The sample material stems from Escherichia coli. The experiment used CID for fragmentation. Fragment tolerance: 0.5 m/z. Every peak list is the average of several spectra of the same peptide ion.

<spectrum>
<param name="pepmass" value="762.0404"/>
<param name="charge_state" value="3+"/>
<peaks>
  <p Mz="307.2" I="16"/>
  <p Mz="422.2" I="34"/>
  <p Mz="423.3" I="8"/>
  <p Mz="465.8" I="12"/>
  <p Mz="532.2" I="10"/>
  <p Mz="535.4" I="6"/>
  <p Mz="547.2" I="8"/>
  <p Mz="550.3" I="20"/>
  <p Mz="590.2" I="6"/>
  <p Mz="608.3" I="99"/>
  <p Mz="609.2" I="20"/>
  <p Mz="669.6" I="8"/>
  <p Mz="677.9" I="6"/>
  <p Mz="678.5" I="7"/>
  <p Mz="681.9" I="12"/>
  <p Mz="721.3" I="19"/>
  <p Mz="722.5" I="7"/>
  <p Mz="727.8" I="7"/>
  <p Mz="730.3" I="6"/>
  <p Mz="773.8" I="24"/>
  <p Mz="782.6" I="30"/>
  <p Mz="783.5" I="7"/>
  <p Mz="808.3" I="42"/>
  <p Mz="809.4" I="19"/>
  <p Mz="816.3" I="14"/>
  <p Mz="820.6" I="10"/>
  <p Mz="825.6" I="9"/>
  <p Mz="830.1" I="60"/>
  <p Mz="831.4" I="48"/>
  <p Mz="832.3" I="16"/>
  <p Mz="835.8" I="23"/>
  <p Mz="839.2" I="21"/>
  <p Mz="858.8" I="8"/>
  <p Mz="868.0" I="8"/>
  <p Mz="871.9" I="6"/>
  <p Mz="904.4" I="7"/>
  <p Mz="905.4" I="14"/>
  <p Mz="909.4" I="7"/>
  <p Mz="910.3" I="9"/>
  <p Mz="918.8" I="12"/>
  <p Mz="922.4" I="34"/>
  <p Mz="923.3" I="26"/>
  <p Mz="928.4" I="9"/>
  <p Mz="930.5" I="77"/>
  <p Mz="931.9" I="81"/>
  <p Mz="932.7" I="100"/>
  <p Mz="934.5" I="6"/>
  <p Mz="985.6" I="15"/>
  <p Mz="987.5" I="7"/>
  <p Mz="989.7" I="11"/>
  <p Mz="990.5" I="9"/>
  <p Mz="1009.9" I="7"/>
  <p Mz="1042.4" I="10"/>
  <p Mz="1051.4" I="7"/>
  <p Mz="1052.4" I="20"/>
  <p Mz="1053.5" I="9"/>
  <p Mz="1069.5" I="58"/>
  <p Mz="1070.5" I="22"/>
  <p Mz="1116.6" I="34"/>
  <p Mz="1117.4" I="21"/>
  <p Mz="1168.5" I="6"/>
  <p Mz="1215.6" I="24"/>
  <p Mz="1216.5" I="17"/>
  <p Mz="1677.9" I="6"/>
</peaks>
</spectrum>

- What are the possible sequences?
  Q[Gln->pyro-Glu]HTVTPIAVGEVFNSIWDC[Carbamidomethyl]K
Conf.: 0.99

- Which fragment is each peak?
  m/z 307.2: y2+
m/z 422.2: y3+
m/z 423.3: y3+ isotope
m/z 465.8: b9++
m/z 532.2: b5-H2O+
m/z 535.4: y8++
m/z 550.3: b5+
m/z 590.2: y4-H2O+
m/z 608.3: y4+ or b12++
m/z 677.9: y11++
m/z 681.9: b13++
m/z 721.3: y5+
m/z 727.8: y12++
m/z 782.6: b15++
m/z 808.3: y6+
m/z 809.4: y6+ isotope
m/z 830.1: b16-H2O++
m/z 831.4: b8+
m/z 832.3: b8+ isotope
m/z 839.2: b16++
m/z 868.0: y15++
m/z 904.4: y7-H2O+
m/z 905.4: y7-NH3+
m/z 909.4: y16-H2O++
m/z 918.8: y16++
m/z 922.4: y7+
m/z 930.5: b9+
m/z 931.9: b17++
m/z 987.5: b10+
m/z 989.7: b18++
m/z 1051.4: y8-H2O+
m/z 1052.4: y8-NH3+
m/z 1053.5: y8-NH3+ isotope
m/z 1069.5: y8+
m/z 1070.5: y8+ isotope
m/z 1116.6: b11+
m/z 1117.4: b11+ isotope
m/z 1168.5: y9+
m/z 1215.6: b12+
m/z 1216.5: b12+ isotope

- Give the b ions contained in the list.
  b5, b8, b9, b10, b11, b12, b13, b15, b16, b17 and b18.

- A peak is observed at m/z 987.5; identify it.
  You are looking at b10+ at m/z 987.5, which corresponds to the first 10 residues (QHTVTPIAVG), charge 1+.